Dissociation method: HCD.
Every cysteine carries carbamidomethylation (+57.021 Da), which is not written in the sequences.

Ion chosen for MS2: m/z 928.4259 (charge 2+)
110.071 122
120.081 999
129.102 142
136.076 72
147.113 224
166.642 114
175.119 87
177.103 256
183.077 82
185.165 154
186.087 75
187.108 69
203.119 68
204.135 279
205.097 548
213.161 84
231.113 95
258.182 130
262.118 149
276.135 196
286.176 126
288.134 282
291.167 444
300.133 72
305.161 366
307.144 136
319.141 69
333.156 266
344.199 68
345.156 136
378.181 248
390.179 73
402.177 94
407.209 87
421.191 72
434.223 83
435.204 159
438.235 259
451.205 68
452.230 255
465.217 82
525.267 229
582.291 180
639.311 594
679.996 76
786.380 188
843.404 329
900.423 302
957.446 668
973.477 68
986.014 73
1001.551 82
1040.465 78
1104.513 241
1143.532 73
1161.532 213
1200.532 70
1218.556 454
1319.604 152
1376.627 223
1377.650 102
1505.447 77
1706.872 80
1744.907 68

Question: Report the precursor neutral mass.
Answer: 1854.837 Da. Working: subtract the proton mass 1.00728 from the m/z, then multiply by 2.

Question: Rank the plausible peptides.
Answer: FGAGFGTGGFGGGFGGSFSGK
Certainty: 99%

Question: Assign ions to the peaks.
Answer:
- 120.081: imm. F
- 129.102: y1-H2O
- 147.113: y1
- 177.103: a2
- 186.087: int GAG
- 187.108: y2-NH3
- 204.135: y2
- 205.097: b2
- 262.118: int GFG
- 276.135: b3
- 291.167: y3
- 305.161: a4
- 319.141: int GGFG
- 333.156: b4
- 438.235: y4
- 525.267: y5
- 582.291: y6
- 639.311: y7
- 786.380: y8
- 843.404: y9
- 900.423: y10
- 957.446: y11
- 1104.513: y12
- 1143.532: y13-H2O
- 1161.532: y13
- 1218.556: y14
- 1319.604: y15
- 1376.627: y16

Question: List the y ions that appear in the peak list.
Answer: y1, y2, y3, y4, y5, y6, y7, y8, y9, y10, y11, y12, y13, y14, y15 and y16.

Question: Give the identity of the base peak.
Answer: m/z 120.081, ion imm. F, the immonium ion of phenylalanine.